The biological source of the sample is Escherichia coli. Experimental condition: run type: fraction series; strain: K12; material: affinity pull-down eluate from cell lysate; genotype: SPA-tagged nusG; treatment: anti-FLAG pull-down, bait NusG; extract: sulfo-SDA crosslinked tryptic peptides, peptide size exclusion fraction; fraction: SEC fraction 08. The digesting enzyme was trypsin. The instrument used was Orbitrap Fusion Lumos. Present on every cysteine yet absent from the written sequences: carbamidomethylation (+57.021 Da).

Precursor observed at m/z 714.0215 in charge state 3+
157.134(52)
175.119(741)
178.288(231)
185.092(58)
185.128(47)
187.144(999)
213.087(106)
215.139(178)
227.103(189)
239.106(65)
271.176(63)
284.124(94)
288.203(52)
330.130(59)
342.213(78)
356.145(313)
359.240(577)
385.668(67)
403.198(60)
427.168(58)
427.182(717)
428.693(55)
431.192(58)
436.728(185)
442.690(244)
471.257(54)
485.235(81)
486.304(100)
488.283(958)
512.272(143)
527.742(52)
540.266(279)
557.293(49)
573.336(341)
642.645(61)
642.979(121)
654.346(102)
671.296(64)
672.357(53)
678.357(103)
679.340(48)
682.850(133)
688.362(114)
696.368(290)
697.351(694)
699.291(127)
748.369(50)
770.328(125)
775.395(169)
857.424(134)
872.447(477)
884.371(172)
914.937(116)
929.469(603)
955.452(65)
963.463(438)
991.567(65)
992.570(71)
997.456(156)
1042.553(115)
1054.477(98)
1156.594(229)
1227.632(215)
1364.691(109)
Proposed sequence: TLPDAFMHANIGPSDSPITR
Posterior probability: 98%
Modifications: none
Formula: C93H146N26O30S
Precursor error: +0.4 ppm
Intensity explained: 48%
Backbone bonds with an ion: 15 of 19
Precursor neutral mass: 2139.043 Da
Order not shown by the fragments: T1-L2, A5-F6, P17-T19
Annotation:
175.119 y1
486.304 y4
573.336 y5
688.362 y6
775.395 y7
872.447 y8
436.728 y8(2+)
929.469 y9
1042.553 y10
1156.594 y11
1227.632 y12
1364.691 y13
682.850 y13(2+)
748.369 y14(2+)
857.424 y16(2+)
914.937 y17(2+)
963.463 y18(2+)
642.645 y18(3+)
215.139 b2
187.144 a2
185.092 PS internal
213.087 PD internal
284.124 PDA internal
431.192 PDAF internal
699.291 PDAFMH internal
642.979 y18(3+)+i